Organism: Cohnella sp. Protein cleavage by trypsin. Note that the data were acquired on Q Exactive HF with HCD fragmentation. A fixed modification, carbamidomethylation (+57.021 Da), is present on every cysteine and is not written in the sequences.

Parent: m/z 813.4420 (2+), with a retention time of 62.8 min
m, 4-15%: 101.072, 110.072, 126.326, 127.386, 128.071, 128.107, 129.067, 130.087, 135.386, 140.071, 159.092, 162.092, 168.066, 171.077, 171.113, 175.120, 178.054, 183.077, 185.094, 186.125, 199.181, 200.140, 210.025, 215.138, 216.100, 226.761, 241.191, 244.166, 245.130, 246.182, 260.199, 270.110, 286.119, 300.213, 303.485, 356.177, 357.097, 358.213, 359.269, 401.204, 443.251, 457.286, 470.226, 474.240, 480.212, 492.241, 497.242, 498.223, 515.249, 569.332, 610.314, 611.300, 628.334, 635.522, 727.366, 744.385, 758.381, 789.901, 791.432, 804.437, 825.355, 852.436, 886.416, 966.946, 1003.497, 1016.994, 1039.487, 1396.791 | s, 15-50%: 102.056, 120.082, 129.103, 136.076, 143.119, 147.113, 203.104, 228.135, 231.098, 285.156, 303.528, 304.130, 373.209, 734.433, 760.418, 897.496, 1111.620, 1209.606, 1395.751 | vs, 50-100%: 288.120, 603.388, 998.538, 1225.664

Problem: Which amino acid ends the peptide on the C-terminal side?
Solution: Lysine, written K.

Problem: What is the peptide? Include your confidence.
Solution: TEGINLTYMPFLVK
Reliability: high

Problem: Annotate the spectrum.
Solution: y1 = 147.113; y2 = 246.182; y3 = 359.269; y5 = 603.388; y6 = 734.433; y7 = 897.496; y8 = 998.538; y9 = 1111.620; y10 = 1225.664; y12 = 1395.751; b2 = 231.098; b3 = 288.120; b4 = 401.204; b5 = 515.249; b6 = 628.334; y1-H2O = 129.103; y1-NH3 = 130.087; b3-H2O = 270.110; b5-H2O = 497.242; b5-NH3 = 498.223; b6-H2O = 610.314; b6-NH3 = 611.300; a2 = 203.104; a4 = 373.209; precursor-H2O^2 = 804.437; internal-GI-CO = 143.119; internal-GI = 171.113; internal-IN-CO = 200.140; internal-LT = 215.138; internal-IN = 228.135; internal-PF = 245.130; internal-GIN = 285.156; internal-PFL = 358.213; imm(E) = 102.056; imm(F) = 120.082; imm(Y) = 136.076